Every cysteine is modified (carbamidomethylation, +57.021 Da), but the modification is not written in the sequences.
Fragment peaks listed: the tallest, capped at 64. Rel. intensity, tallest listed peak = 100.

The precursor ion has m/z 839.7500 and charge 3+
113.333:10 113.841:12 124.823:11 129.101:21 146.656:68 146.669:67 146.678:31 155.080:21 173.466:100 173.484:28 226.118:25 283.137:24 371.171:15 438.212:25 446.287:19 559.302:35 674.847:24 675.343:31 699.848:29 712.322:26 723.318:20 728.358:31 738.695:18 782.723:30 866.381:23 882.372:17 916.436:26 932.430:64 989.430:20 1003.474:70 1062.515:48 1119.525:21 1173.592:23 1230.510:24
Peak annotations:
- y10, 1003.474
- y9, 932.430
- b12, 1062.515
- y6, 675.343
- y15++, 728.358
- y14++, 699.848
- b8, 712.322
- AGP internal, 226.118
- y8++, 438.212
- b7-H2O++, 283.137
Potential peptides: {"GDAGPKGEPGPVGPQGLAGP[+15.9949]SGEEGKR": "35%", "something else": "65%"}
Precursor neutral mass: 2516.228 Da

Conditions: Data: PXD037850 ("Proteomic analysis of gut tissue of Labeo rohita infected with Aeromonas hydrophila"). Biological source: Labeo rohita. Recorded for this sample: material: intestine tissue; treatment: vehicle (PBS injection); time: 48 hours post infection. The protease here was trypsin. Fragment spectra were generated by HCD and measured on Orbitrap Fusion.